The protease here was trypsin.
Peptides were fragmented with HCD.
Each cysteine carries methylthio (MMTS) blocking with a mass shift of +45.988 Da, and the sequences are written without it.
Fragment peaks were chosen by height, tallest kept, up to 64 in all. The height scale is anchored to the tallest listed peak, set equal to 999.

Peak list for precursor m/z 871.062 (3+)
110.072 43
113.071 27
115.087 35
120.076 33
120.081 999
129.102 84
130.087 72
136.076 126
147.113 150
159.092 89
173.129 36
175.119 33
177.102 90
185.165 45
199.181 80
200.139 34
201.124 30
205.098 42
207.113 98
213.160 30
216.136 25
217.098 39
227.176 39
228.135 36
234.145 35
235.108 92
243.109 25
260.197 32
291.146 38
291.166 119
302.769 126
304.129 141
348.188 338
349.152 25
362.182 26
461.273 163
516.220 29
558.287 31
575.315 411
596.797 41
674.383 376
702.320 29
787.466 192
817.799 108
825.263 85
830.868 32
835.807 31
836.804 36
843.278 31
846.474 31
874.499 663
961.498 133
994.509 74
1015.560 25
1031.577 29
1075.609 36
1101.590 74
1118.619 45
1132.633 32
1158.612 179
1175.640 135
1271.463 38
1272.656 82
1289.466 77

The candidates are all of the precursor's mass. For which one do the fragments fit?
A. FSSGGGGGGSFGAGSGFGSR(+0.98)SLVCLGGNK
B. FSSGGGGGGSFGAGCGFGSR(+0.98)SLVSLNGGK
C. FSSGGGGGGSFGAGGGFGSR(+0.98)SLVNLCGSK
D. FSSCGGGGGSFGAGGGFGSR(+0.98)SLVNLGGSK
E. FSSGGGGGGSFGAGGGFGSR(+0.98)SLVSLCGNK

FSSCGGGGGSFGAGGGFGSR(+0.98)SLVNLGGSK, choice D. For the b and y ions, the match counts are 2 for A, 10 for B, 4 for C, 15 for D and 2 for E.

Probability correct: 90%
Peak identities: imm. F = 120.081, y1-H2O = 129.102, y1-NH3 = 130.087, y1 = 147.113, int(SL-CO) = 173.129, int(FG-CO) = 177.102, int(LV-CO) = 185.165, int(NL-CO) = 200.139, int(SL) = 201.124, int(FG) = 205.098, a2 = 207.113, int(LV) = 213.160, y2-H2O = 216.136, b2-H2O = 217.098, int(NL) = 228.135, y2 = 234.145, b2 = 235.108, int(GAGG) = 243.109, y3 = 291.166, b3-H2O = 304.129, y4 = 348.188, int(GGSF) = 349.152, y5 = 461.273, y6-NH3 = 558.287, y6 = 575.315, y7 = 674.383, y8 = 787.466, b10-H2O = 825.263, b10 = 843.278, y9 = 874.499, y10 = 1031.577, y11-NH3 = 1101.590, y11 = 1118.619, y12-NH3 = 1158.612, y12 = 1175.640, b16-H2O = 1271.463, b16 = 1289.466